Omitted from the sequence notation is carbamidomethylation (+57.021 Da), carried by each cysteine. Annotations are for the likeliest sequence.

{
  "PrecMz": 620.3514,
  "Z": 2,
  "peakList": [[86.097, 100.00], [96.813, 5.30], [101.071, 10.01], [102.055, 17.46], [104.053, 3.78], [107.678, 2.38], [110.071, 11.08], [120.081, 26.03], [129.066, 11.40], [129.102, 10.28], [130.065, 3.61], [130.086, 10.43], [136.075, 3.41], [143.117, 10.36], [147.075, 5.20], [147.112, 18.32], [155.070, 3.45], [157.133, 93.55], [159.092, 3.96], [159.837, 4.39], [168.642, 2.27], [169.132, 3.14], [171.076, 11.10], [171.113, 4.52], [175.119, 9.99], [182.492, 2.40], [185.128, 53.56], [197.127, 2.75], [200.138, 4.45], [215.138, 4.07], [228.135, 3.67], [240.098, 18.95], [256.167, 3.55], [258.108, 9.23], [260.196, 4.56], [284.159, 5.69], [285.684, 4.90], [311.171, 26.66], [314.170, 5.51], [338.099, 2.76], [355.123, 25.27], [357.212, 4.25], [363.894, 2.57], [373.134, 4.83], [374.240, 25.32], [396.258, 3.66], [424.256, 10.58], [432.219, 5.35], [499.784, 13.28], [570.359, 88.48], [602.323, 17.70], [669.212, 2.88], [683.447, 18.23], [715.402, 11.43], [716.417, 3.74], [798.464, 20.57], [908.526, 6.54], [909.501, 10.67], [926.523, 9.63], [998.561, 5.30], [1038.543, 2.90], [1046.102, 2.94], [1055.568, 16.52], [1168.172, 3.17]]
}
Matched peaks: 86.097 imm L/I; 157.133 a2+; 570.359 y5+; 185.128 b2+; 311.171 int. PVN; 374.240 y3+; 355.123 int. EQD-H2O; 798.464 y7+; 240.098 int. EQ-H2O; 147.112 y1+; 683.447 y6+; 102.055 imm E; 1055.568 y9+; 909.501 y8-NH3+; 424.256 int. LPVN; 130.086 y1-NH3+; 129.102 y1-H2O+; 101.071 imm Q; 926.523 y8+; 258.108 int. EQ; 908.526 y8-H2O+; 314.170 b3+; 285.684 y5++; 373.134 int. EQD; 260.196 y2+; 200.138 int. NI-CO; 357.212 y3-NH3+; 228.135 int. NI; 169.132 int. PV-CO; 1038.543 y9-NH3+; 197.127 int. PV
Suggested sequence: ALEQDLPVNIK (prob. 0.99)
PTMs: none; Molecular formula: C55H94N14O18; Calculated mass: 1238.6871 Da; Mass error: +1.0 ppm; Intensity explained: 75%; Bond coverage: 8 of 10; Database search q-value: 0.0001; From protein: Beta-Ala-His dipeptidase (CNDP1, Q96KN2); Protein positions: 182-192; Measured neutral mass: 1238.688 Da

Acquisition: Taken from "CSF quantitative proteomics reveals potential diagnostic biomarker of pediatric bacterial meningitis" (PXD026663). The biological source of the sample is Homo sapiens. Recorded for this sample: material: cerebrospinal fluid. Enzymatic digestion was performed using trypsin. The mass spectrometer used for acquisition was Q Exactive. Where isotope peaks gave a fragment's charge, it was converted to its singly charged m/z.